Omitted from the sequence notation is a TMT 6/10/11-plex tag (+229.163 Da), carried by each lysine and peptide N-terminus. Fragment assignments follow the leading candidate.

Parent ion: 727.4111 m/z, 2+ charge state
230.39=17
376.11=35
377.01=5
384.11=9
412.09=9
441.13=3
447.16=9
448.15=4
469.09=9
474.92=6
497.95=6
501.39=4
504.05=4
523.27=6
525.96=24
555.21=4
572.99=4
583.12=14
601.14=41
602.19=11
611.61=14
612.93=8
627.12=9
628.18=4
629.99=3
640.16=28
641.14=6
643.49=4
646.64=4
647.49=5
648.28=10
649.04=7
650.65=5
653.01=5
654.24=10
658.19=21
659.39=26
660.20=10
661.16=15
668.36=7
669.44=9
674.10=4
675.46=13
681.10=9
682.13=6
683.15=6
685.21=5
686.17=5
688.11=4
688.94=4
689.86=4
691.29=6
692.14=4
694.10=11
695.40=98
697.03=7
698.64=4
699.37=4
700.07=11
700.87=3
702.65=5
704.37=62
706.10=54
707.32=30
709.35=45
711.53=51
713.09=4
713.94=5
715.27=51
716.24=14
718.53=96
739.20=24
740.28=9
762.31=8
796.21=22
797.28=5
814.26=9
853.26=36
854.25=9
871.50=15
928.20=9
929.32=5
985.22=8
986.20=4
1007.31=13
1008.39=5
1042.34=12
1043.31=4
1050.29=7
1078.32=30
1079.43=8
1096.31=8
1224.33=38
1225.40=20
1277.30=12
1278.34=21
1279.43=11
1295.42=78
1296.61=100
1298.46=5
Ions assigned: 376.11 -> y1 +K | 447.16 -> y2 +A | 601.14 -> y4 +PG | 658.19 -> y5 +G | 715.27 -> y6 +G | 814.26 -> y7 +V | 1042.34 -> y11 | 412.09 -> b2 +E[Dehydrated]A | 469.09 -> b3 +G | 525.96 -> b4 +G | 583.12 -> b5 +G | 640.16 -> b6 +G | 739.20 -> b7 +V | 796.21 -> b8 +G | 853.26 -> b9 +G | 1007.31 -> b11 +PG | 1078.32 -> b12 +A | 384.11 -> a2 | 441.13 -> a3 | 555.21 -> a5 | 718.53 -> p-18^2 | 377.01 -> y1 13C | 448.15 -> y2 13C | 602.19 -> y4 13C | 716.24 -> y6 13C | 740.28 -> b7 13C | 854.25 -> b9 13C | 1008.39 -> b11 13C | 1043.31 -> y11 13C | 1079.43 -> b12 13C
Proposed sequence: E[Dehydrated]AGGGGVGGPGAK
Chance of being right: 90%
Modified residues: dehydration on E1 | Theoretical neutral mass: 1452.8091 Da | Mass error: -1.0 ppm | Measured neutral mass: 1452.808 Da | Residues whose order the peaks leave open: E1-A2, P10-G11

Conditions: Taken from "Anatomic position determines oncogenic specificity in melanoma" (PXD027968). The specimen is from Homo sapiens. Conditions of this sample: strain: WM3918; material: melanoma cells; genotype: CRKL overexpression; extract: anti-V5 immunoprecipitation; multiplexed groups: V5-tagged CRKL bait (6 replicates) and untagged CRKL control (5 replicates). The protein sample was treated with trypsin for digestion. The measurements used Orbitrap Fusion Lumos as the mass spectrometer and CID for fragmentation. Fragment masses are of low resolution, good to about 0.5 m/z.